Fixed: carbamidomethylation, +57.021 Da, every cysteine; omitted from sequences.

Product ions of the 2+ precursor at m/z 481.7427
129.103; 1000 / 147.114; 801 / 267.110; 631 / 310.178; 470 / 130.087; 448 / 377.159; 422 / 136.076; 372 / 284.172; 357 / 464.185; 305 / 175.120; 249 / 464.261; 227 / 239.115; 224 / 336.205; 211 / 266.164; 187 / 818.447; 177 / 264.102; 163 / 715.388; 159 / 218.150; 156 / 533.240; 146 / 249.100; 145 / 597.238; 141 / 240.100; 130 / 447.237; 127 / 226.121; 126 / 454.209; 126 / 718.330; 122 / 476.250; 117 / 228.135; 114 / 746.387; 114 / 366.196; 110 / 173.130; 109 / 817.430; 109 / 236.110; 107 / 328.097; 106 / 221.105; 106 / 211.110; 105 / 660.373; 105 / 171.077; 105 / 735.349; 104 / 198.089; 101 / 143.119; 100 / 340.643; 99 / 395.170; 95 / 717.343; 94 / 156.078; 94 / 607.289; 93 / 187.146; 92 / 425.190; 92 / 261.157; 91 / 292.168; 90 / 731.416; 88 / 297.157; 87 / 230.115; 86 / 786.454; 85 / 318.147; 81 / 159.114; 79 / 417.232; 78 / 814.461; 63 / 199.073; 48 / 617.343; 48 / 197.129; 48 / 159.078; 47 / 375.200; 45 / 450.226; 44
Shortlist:
* VQQMTNNK	0.99
Mods: none
Elemental formula: C38H67N13O14S
Monoisotopic mass: 961.4651 Da
Bond coverage: 6 of 7
Protein match: At1g67910 (At1g67910, Q9C9V7)
Protein's organism: Arabidopsis thaliana
Precursor neutral mass: 961.471 Da
Residues whose order the peaks leave open: V1-Q2
Peak annotations:
129.103; 1000 <y1-H2O> / 147.114; 801 <y1> / 267.110; 631 <?> / 310.178; 470 <?> / 130.087; 448 <y1-NH3> / 377.159; 422 <?> / 136.076; 372 <?> / 284.172; 357 <?> / 464.185; 305 <?> / 175.120; 249 <?> / 464.261; 227 <?> / 239.115; 224 <?> / 336.205; 211 <?> / 266.164; 187 <?> / 818.447; 177 <?> / 264.102; 163 <?> / 715.388; 159 <?> / 218.150; 156 <?> / 533.240; 146 <?> / 249.100; 145 <?> / 597.238; 141 <?> / 240.100; 130 <?> / 447.237; 127 <?> / 226.121; 126 <?> / 454.209; 126 <?> / 718.330; 122 <?> / 476.250; 117 <y4> / 228.135; 114 <b2> / 746.387; 114 <?> / 366.196; 110 <?> / 173.130; 109 <?> / 817.430; 109 <?> / 236.110; 107 <?> / 328.097; 106 <?> / 221.105; 106 <?> / 211.110; 105 <b2-NH3> / 660.373; 105 <?> / 171.077; 105 <?> / 735.349; 104 <y6> / 198.089; 101 <?> / 143.119; 100 <?> / 340.643; 99 <?> / 395.170; 95 <?> / 717.343; 94 <y6-H2O> / 156.078; 94 <?> / 607.289; 93 <y5> / 187.146; 92 <?> / 425.190; 92 <?> / 261.157; 91 <y2> / 292.168; 90 <?> / 731.416; 88 <?> / 297.157; 87 <?> / 230.115; 86 <y4-NH3 2+> / 786.454; 85 <?> / 318.147; 81 <?> / 159.114; 79 <?> / 417.232; 78 <?> / 814.461; 63 <?> / 199.073; 48 <?> / 617.343; 48 <?> / 197.129; 48 <?> / 159.078; 47 <?> / 375.200; 45 <y3> / 450.226; 44 <?>

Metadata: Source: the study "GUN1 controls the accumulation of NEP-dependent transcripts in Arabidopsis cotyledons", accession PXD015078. Sampled organism(s): Arabidopsis thaliana. Recorded for this sample: strain: Col-0; genotype: wild type; material: seedlings (cotyledons); treatment: lincomycin; time: 6 days after sowing; extract: soluble protein fraction. Proteolysis: trypsin. Instrument: Q Exactive.